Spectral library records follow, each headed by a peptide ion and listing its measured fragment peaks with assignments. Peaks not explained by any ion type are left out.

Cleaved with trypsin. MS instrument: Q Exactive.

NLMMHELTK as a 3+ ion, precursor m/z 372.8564
BEGIN PEAKS
{84.081, 42%} <immonium K-NH3>
{86.097, 100%} <immonium L/I>
{87.056, 19%} <a1+>
{102.055, 9%} <immonium E>
{104.053, 26%} <immonium M>
{110.072, 23%} <immonium H>
{129.102, 43%} <y1-H2O+>
{130.086, 16%} <y1-NH3+>
{147.113, 29%} <y1+>
{200.140, 25%} <a2+>
{248.161, 14%} <y2+>
{267.109, 9%} <int. HE>
{269.107, 11%} <int. MH>
{398.149, 10%} <int. MHE>
{490.289, 16%} <y4+>
{627.346, 54%} <y5+>
{758.386, 45%} <y6+>
{889.431, 12%} <y7+>
END PEAKS
Probability correct: 99%

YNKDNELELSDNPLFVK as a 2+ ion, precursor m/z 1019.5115
BEGIN PEAKS
{211.144, 20%} <int. PL>
{246.181, 29%} <y2+>
{278.114, 22%} <b2+>
{358.213, 29%} <int. PLF>
{393.251, 55%} <y3+>
{457.283, 17%} <int. PLFV>
{521.236, 43%} <b4+>
{603.387, 81%} <y5+>
{717.430, 69%} <y6+>
{759.389, 56%} <y13++>
{764.323, 19%} <b6+>
{877.409, 24%} <b7+>
{919.489, 100%} <y8+>
{1006.455, 14%} <b8+>
{1032.572, 85%} <y9+>
{1119.534, 16%} <b9+>
{1161.616, 94%} <y10+>
{1274.707, 81%} <y11+>
{1403.743, 23%} <y12+>
{1435.631, 52%} <b12+>
{1517.780, 40%} <y13+>
{1632.805, 58%} <y14+>
{1760.910, 22%} <y15+>
{1874.939, 25%} <y16+>
END PEAKS
Probability correct: 99%

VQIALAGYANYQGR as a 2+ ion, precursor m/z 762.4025
BEGIN PEAKS
{136.076, 5%} <immonium Y>
{157.134, 17%} <int. IA-CO>
{185.128, 22%} <int. IA>
{211.108, 11%} <b2-NH3+>
{228.134, 51%} <b2+>
{242.150, 7%} <int. QI>
{298.213, 5%} <int. IAL>
{313.187, 10%} <int. QIA>
{341.219, 21%} <b3+>
{412.256, 8%} <b4+>
{637.306, 7%} <y5+>
{708.345, 17%} <y6+>
{871.404, 11%} <y7+>
{928.427, 100%} <y8+>
{999.466, 96%} <y9+>
{1112.548, 59%} <y10+>
{1183.586, 63%} <y11+>
{1296.671, 41%} <y12+>
END PEAKS
Probability correct: 99%

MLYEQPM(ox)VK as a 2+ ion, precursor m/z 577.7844
BEGIN PEAKS
{84.081, 10%} <immonium K-NH3>
{86.097, 39%} <immonium L/I>
{101.072, 5%} <immonium Q>
{104.053, 29%} <immonium M>
{129.103, 12%} <y1-H2O+>
{130.086, 9%} <y1-NH3+>
{136.076, 32%} <immonium Y>
{147.113, 17%} <y1+>
{217.137, 100%} <a2+>
{245.096, 14%} <int. PM(ox)>
{245.132, 25%} <b2+>
{265.119, 7%} <int. YE-CO>
{293.113, 7%} <int. YE>
{344.164, 8%} <int. PM(ox)V>
{421.172, 6%} <int. YEQ>
{426.271, 45%} <y4-CH4SO+>
{490.269, 57%} <y4+>
{601.302, 12%} <y5-NH3+>
{618.329, 6%} <y5+>
{683.375, 10%} <y6-CH4SO+>
{729.360, 6%} <y6-H2O+>
{747.371, 17%} <y6+>
{846.435, 39%} <y7-CH4SO+>
{910.434, 22%} <y7+>
{959.521, 5%} <y8-CH4SO+>
{1023.520, 5%} <y8+>
END PEAKS
Probability correct: 99%

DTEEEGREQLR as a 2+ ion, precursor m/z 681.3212
BEGIN PEAKS
{158.092, 4%} <y1-NH3+>
{175.119, 4%} <y1+>
{199.072, 2%} <b2-H2O+>
{217.082, 2%} <b2+>
{328.114, 2%} <b3-H2O+>
{416.262, 1%} <y3+>
{444.240, 2%} <y7++>
{672.312, 1%} <precursor-H2O++>
{672.811, 4%} <precursor-NH3++>
{741.398, 4%} <y6-NH3+>
{758.425, 5%} <y6+>
{870.439, 4%} <y7-NH3+>
{999.486, 4%} <y8-NH3+>
{1016.514, 4%} <y8+>
{1187.510, 3%} <b10+>
{1246.601, 27%} <y10+>
{1361.631, 100%} <precursor+>
END PEAKS
Probability correct: 99%